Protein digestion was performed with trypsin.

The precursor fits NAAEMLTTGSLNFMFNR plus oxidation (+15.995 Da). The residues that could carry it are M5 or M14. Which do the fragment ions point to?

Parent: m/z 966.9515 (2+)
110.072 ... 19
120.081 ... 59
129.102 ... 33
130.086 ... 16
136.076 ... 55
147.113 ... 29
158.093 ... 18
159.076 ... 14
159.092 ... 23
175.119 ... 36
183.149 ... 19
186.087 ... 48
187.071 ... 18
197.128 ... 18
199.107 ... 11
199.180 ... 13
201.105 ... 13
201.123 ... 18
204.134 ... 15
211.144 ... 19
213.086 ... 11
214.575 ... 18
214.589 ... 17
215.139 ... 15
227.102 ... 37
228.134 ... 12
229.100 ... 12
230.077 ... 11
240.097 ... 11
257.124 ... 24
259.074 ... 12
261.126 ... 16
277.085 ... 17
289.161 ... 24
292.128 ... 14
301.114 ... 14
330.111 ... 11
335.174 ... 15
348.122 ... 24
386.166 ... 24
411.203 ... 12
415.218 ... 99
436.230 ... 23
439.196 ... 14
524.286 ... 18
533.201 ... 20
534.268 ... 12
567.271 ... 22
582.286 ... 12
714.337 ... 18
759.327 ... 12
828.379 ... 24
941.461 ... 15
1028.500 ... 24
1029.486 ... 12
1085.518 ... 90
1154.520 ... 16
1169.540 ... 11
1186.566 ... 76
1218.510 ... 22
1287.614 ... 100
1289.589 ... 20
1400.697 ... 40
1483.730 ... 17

Evidence: y9 at 1085.518, y10 at 1186.566 and y11 at 1287.614. Fits M5. Does not fit M14. The position is M5, as in NAAEM(ox)LTTGSLNFMFNR.

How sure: 99%
Fragment assignments:
1287.61 y11
1085.52 y9
1186.57 y10
120.08 immonium F
186.09 b2
1400.70 y12
175.12 y1
257.12 b3
828.38 y6
289.16 y2
1028.50 y8
348.12 AEM(ox) internal
386.17 b4
436.23 y3
567.27 y4
533.20 b5
197.13 LT-H2O internal
714.34 y5
158.09 a2
201.12 SL internal
1483.73 y13-CH4SO
277.09 EM(ox) internal
261.13 M(ox)L internal
941.46 y7
215.14 LT internal
159.08 TG internal
228.13 LN internal
582.29 b6-CH4SO
259.07 EM(ox)-H2O internal
330.11 AEM(ox)-H2O internal
240.10 b3-NH3
1169.54 y10-NH3